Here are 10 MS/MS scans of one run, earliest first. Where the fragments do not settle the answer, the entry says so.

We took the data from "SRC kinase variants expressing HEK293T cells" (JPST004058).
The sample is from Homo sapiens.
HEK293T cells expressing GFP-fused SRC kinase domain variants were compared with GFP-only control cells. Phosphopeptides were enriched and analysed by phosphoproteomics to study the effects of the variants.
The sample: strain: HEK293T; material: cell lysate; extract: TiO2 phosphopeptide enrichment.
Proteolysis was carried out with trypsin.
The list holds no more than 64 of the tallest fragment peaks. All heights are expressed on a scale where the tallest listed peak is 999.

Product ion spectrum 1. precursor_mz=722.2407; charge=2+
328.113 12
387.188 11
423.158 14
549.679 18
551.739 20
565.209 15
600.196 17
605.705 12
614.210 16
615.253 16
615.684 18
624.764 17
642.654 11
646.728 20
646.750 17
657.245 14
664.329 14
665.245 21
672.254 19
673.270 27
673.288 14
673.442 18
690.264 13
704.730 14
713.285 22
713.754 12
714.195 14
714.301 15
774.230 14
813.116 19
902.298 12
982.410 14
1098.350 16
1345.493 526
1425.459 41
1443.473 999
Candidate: SEESSHY[+79.9663]S[+79.9663]TEK (tentative) or SEESSHY[+79.9663]ST[+79.9663]EK (doubtful) or SEESSHYS[+79.9663]T[+79.9663]EK (doubtful)
Organism: Homo sapiens
Assignments, assuming the first:
b3-18 328.113
y8^2 549.679
y9-98^2 565.209
b10-98^2 600.196
y9^2 614.210
b6 657.245
y8 1098.350
precursor 1443.473

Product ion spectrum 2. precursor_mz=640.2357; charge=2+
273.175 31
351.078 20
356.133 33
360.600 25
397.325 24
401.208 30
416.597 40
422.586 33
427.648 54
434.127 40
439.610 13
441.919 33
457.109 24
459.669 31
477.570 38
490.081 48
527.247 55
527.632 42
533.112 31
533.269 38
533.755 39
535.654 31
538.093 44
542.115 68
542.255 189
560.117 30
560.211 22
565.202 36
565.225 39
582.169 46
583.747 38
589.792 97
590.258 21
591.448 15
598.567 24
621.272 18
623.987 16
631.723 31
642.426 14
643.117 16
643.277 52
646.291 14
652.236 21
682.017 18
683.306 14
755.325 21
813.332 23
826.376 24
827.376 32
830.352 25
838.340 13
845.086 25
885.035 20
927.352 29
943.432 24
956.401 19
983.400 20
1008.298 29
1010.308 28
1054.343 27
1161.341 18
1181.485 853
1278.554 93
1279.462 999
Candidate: KEAS[+79.9663]S[+79.9663]SEEPR (leaning) or KEAS[+79.9663]SS[+79.9663]EEPR (doubtful) or KEASS[+79.9663]S[+79.9663]EEPR (doubtful)
Organism: Homo sapiens
Assignments, assuming the first:
y3 401.208
b5-98 565.202
precursor-17^2 631.723
b6-98 652.236
b8 1008.298
precursor 1279.462

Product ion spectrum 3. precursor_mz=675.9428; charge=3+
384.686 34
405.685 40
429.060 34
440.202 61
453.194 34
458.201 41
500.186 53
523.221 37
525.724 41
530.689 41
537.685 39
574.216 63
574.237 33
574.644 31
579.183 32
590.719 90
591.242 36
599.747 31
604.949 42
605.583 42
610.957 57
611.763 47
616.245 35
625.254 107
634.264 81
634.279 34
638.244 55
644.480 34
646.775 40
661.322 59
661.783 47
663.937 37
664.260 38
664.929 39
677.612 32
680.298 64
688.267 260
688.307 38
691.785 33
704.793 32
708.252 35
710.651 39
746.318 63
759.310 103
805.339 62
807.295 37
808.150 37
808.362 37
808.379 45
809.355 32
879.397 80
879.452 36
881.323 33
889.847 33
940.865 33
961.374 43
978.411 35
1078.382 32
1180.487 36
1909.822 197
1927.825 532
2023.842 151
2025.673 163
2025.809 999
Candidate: YRGDTSQAADDSASTT[+79.9663]GSR (tentative) or YRGDTSQAADDSASTTGS[+79.9663]R (tentative)
Organism: Homo sapiens
Assignments, assuming the first:
b8^2 440.202
y4 500.186
y11^2 574.216
b12-18^2 625.254
b12^2 634.264
y7-98 661.322
b6 680.298
y6 688.267
b14-17^2 704.793
y7 759.310
b16-98^2 805.339
b7 808.362
b8 879.397
y9 961.374
y10-98 978.411
b11 1180.487
precursor 2025.809

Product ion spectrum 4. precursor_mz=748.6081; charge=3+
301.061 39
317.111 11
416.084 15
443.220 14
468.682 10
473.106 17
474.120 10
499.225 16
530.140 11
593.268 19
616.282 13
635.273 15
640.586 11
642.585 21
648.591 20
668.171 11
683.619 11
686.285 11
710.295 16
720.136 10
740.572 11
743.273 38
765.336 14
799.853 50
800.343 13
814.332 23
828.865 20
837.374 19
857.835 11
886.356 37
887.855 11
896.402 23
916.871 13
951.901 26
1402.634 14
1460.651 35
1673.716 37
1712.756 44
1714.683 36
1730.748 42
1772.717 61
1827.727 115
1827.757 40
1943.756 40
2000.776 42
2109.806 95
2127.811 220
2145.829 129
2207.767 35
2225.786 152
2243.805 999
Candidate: Y[+79.9663]GDGGSS[+79.9663]FQSTTGHC[+57.0215]VHMR (fairly confident)
Modifications: phosphorylation on Y1, phosphorylation on S7 and carbamidomethylation on C15; Organism: Homo sapiens; Order not fixed by the main ion series: F8-Q9, S10-T11, G13-V16, H17-R19
Assignments:
b2 301.061
b3 416.084
y3 443.220
b4 473.106
y8^2 499.225
y10^2 593.268
y17^3 648.591
y13-98^2 765.336
y13^2 814.332
y15-98^2 837.374
y14^2 857.835
y15^2 886.356
y7 896.402
y18-98^2 951.901
y12 1460.651
y15-98 1673.716
y14 1714.683
y16-98 1730.748
y17 1943.756
y18 2000.776
precursor 2243.805

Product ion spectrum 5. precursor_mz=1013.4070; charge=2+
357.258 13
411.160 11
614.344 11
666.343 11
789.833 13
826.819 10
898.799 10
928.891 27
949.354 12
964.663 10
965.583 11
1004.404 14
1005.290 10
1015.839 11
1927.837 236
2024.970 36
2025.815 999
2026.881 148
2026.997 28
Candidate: VAY[+79.9663]EGSDS[+79.9663]EKGEGAEPLK (doubtful) or VAY[+79.9663]EGS[+79.9663]DSEKGEGAEPLK (doubtful) or VAYEGS[+79.9663]DS[+79.9663]EKGEGAEPLK (doubtful)
Assignments, assuming the first:
y6 614.344
precursor-18^2 1004.404
precursor 2025.815

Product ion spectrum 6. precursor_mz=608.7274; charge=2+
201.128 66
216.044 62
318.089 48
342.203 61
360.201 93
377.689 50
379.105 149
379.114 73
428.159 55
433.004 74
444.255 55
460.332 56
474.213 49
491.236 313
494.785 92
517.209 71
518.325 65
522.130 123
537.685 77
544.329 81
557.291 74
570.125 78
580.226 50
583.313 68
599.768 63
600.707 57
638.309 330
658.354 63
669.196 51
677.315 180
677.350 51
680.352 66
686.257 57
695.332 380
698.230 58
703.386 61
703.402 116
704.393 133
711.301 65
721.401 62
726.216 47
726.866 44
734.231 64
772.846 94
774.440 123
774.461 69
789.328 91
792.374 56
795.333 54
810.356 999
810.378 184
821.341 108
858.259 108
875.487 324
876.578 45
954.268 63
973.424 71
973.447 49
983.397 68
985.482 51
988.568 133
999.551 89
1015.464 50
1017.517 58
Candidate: Y[+79.9663]YDGFMGQR (fairly confident)
Modifications: phosphorylation on Y1; Organism: Homo sapiens; Order not fixed by the main ion series: G7-R9
Assignments:
a1 216.044
y3 360.201
a2 379.105
y4-17 474.213
y4 491.236
b3 522.130
y5 638.309
y6 695.332
b5 726.216
y7 810.356
y8 973.424
Likely interfering peptide: EVITAQDTVIK, charge 2, m/z 608.85; its peaks: b3 342.203, y6 703.402, y7 774.440, y8 875.487, y9 988.568

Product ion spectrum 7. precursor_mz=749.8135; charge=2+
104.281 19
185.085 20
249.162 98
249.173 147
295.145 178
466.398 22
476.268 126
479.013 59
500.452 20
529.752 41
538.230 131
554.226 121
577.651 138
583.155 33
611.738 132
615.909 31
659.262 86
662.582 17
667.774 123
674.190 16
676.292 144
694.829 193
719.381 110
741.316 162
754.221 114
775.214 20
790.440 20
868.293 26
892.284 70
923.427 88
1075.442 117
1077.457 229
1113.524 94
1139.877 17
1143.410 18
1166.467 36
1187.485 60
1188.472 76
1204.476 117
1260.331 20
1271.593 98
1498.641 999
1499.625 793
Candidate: FFENY[+79.9663]NQSLEK (confident)
Modifications: phosphorylation on Y5; Organism: Homo sapiens; Order not fixed by the main ion series: Y5-Q7, S8-K11
Assignments:
b2 295.145
y4 476.268
b4 538.230
y10-17^2 667.774
y10^2 676.292
precursor-17^2 741.316
y8 1075.442
y9-17 1187.485
y9 1204.476

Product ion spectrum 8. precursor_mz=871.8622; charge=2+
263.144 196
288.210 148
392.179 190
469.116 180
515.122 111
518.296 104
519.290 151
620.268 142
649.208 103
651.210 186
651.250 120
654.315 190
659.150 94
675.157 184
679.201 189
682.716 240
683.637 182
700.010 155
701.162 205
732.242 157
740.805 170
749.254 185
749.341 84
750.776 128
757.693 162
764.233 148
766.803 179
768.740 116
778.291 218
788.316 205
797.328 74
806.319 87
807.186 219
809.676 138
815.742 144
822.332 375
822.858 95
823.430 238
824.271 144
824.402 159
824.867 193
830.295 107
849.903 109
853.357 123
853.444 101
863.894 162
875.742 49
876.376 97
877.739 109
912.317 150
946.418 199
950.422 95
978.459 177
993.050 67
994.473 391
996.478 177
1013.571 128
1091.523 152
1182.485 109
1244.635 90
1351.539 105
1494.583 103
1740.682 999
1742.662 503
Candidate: VYENY[+79.9663]PTYDLTER (fairly confident)
Modifications: phosphorylation on Y5; Organism: Homo sapiens; Order not fixed by the main ion series: N4-Y5, P6-D9, L10-R13
Assignments:
b2 263.144
b3 392.179
y4 518.296
b5-17 732.242
y11^2 740.805
b5 749.254
y12^2 822.332
y8 994.473
y10 1351.539

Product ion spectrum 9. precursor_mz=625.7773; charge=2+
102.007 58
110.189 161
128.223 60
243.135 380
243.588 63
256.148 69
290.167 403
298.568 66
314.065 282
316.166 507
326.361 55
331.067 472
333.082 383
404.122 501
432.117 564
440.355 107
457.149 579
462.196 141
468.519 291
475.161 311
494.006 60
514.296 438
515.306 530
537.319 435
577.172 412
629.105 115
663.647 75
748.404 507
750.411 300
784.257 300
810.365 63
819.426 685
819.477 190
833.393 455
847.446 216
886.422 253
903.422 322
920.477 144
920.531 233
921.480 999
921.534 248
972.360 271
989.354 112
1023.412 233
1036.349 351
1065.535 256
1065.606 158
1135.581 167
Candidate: SY[+79.9663]TAFSERPL (fairly confident)
Modifications: phosphorylation on Y2; Organism: Homo sapiens; Order not fixed by the main ion series: S1-Y2, F5-S6, E7-L10
Assignments:
b2 331.067
a3 404.122
b3 432.117
y4 514.296
y6 748.404
y7 819.426
y8 920.477

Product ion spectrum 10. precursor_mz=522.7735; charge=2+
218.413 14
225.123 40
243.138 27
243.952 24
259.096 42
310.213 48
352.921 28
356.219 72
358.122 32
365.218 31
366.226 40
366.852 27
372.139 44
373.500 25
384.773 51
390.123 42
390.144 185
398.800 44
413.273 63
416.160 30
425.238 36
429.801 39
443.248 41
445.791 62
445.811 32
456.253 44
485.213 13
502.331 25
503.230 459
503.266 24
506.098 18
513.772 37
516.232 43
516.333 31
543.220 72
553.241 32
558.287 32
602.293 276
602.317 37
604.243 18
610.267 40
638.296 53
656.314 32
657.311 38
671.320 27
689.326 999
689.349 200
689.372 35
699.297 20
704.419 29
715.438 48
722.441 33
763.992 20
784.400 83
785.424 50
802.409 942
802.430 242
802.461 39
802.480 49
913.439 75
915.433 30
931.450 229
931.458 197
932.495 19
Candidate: LELSVLY[+79.9663]K (confident)
Modifications: phosphorylation on Y7; Organism: Homo sapiens; Order not fixed by the main ion series: Y7-K8
Assignments:
b2-18 225.123
b2 243.138
b3 356.219
y2 390.144
int LSVL 413.273
b4-18 425.238
b4 443.248
y3-18 485.213
y3 503.230
precursor-18^2 513.772
int SVLY[+79.9663] 543.220
y4 602.293
y5-18 671.320
y5 689.326
y6-18 784.400
y6 802.409
y7-18 913.439
y7 931.450